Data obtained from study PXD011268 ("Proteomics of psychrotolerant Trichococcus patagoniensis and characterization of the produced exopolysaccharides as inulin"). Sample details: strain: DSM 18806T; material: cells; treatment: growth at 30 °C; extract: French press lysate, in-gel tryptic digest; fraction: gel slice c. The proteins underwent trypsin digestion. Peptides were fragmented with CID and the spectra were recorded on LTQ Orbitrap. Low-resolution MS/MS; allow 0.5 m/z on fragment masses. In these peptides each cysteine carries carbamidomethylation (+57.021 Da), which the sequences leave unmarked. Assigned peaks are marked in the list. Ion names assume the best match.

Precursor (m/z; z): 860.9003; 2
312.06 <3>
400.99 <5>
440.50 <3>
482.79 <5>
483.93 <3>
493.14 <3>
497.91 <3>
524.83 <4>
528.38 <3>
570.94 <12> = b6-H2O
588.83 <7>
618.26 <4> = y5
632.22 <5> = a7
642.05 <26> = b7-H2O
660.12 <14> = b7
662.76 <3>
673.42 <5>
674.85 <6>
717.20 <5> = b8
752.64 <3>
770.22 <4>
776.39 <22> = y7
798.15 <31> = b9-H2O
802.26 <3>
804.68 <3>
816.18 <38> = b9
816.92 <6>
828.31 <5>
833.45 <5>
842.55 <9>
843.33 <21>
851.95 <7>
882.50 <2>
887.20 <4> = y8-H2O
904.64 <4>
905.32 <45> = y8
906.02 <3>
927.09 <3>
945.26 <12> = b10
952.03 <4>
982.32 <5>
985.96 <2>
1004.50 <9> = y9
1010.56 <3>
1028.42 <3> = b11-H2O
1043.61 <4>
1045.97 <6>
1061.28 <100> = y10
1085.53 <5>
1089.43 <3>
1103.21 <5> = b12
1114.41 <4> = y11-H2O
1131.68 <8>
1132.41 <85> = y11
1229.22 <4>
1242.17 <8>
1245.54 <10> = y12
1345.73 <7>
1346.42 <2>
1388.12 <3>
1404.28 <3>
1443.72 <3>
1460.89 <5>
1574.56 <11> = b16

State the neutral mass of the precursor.
M = (m/z − 1.00728) × 2 = 1719.786 Da.

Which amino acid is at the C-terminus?
Lysine, K.

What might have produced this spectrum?
GSDDTIAGVETGNEDLK 0.99

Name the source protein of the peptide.
Putative hemin transport system permease protein HrtB (C8U37_1076, A0A2T5ILE9), residues 208 to 224.

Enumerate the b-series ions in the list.
b7, b8, b9, b10, b12 and b16.

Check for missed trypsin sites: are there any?
Count: 0.

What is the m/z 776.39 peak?
What appears at m/z 776.39 is y7, namely the last 7 residues (TGNEDLK), charge 1+.